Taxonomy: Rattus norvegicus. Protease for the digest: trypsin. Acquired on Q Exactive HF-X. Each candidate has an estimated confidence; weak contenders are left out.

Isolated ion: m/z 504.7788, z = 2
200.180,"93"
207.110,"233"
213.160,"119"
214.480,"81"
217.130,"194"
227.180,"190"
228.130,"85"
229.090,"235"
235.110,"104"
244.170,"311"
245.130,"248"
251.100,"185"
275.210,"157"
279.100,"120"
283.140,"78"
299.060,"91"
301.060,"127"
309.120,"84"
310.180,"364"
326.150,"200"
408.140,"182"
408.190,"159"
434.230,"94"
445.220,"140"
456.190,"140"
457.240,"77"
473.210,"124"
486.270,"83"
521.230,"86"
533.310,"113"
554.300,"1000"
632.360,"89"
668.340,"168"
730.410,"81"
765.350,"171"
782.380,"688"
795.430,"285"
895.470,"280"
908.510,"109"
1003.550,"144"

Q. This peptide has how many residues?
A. It contains 8 residues.

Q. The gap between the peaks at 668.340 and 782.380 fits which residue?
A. The match is asparagine (N): gap 114.040, residue mass 114.043.

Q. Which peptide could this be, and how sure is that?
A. IINNPFYK
Estimated confidence: confident, 99%

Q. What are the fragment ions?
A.
| m/z | ion |
|---|---|
| 310.180 | y2 |
| 457.240 | y3 |
| 554.300 | y4 |
| 668.340 | y5 |
| 782.380 | y6 |
| 895.470 | y7 |
| 765.350 | y6-NH3 |
| 408.190 | internal-PFY |

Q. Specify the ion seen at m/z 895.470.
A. m/z 895.470 represents y7, namely the last 7 residues (INNPFYK), charge 1+.